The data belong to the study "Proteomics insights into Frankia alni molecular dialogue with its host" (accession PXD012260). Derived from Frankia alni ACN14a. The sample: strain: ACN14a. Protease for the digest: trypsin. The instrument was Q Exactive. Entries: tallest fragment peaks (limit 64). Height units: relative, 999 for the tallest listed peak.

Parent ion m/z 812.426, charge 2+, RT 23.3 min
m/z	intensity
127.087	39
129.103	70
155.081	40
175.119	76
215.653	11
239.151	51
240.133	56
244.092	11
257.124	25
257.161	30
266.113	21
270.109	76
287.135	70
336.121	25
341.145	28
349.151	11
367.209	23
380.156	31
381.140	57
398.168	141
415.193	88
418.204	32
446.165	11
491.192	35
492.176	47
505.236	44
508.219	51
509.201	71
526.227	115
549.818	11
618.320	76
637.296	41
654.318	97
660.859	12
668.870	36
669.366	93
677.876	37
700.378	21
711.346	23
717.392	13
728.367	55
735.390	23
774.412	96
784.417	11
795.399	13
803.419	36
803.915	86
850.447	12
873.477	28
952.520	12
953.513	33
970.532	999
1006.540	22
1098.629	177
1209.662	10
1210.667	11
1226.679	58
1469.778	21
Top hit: GPDQQKPVGVLSGGER
Conf.: 99%
Modified residues: none
Monoisotopic mass: 1622.8376 Da
Bond coverage: 13 of 15
Protein match: Energy-dependent translational throttle protein EttA (ettA, Q0RPN7)
Order not shown by the fragments: G1-P2
Fragment matches:
127.087,a2
155.081,b2
175.119,y1
244.092,internal DQ
257.124,internal QQ
257.161,internal QK
270.109,b3
287.135,y2-NH3
341.145,internal PDQ
380.156,b4-H2O
381.140,b4-NH3
398.168,b4
418.204,y4
505.236,y5
508.219,b5-H2O
509.201,b5-NH3
526.227,b5
549.818,y11^2+
618.320,y6
637.296,b6-NH3
654.318,b6
660.859,b14^2+
668.870,y13-H2O^2+
669.366,y13-NH3^2+
677.876,y13^2+
717.392,y7
735.390,y14^2+
774.412,y8
803.419,p-H2O^2+
803.915,p-NH3^2+
850.447,b8
873.477,y9
952.520,y10-H2O
953.513,y10-NH3
970.532,y10
1006.540,b10
1098.629,y11
1209.662,y12-NH3
1210.667,y12-NH3 isotope
1226.679,y12
1469.778,y14